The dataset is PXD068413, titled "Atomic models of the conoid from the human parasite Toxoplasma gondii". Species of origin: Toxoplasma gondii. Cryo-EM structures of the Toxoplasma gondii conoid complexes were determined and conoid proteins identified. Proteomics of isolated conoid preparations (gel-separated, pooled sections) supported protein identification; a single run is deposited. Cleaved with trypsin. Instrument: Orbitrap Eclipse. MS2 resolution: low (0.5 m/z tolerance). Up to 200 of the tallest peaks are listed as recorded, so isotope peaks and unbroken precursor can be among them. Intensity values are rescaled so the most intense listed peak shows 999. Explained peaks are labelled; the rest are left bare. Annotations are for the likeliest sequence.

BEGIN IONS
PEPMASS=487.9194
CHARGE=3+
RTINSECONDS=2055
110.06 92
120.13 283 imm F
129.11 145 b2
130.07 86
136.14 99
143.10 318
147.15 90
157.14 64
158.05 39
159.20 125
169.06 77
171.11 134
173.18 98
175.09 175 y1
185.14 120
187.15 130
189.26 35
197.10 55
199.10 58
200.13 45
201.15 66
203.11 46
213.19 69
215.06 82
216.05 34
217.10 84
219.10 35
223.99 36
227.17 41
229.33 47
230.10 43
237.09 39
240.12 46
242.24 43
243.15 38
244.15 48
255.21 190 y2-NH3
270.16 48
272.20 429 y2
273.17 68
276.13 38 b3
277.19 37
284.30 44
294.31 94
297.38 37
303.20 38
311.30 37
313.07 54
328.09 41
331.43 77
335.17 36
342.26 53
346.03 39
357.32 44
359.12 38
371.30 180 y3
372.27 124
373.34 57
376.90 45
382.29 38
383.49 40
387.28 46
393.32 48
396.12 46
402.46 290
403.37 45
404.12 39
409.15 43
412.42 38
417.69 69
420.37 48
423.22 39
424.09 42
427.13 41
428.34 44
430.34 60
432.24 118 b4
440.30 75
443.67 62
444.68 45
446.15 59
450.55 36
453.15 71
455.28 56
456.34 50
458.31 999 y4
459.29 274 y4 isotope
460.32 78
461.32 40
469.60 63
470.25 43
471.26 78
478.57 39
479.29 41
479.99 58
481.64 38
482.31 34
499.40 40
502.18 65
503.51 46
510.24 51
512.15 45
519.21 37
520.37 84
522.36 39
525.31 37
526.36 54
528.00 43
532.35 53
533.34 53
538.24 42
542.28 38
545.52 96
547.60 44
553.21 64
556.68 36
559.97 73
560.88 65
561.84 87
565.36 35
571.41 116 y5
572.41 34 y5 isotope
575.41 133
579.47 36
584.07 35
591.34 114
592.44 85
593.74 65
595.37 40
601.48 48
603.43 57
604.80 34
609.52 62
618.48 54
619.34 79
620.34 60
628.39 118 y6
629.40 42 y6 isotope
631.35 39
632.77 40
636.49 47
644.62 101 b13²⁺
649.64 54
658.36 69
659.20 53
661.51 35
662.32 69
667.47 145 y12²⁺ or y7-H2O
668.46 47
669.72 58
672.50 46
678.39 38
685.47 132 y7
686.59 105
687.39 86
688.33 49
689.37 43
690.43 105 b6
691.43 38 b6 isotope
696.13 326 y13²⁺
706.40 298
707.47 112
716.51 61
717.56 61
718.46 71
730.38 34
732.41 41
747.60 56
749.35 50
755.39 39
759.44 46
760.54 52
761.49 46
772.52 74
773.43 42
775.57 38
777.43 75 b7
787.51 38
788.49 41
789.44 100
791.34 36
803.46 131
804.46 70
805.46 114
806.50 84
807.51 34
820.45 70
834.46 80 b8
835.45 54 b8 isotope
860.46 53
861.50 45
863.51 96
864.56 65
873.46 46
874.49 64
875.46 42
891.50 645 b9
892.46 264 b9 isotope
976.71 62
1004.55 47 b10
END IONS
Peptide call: AGFREESGGLSVPR
P(correct): 99%
Elemental formula: C62H100N20O21 | Precursor error: -0.6 ppm | Share of listed intensity explained: 32% | Bond coverage: 12 of 13 | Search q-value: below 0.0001 | Protein match: Uncharacterized protein (TGME49_277710, S8ESZ0) | Taxon: Toxoplasma gondii | Stretches of unproven order: none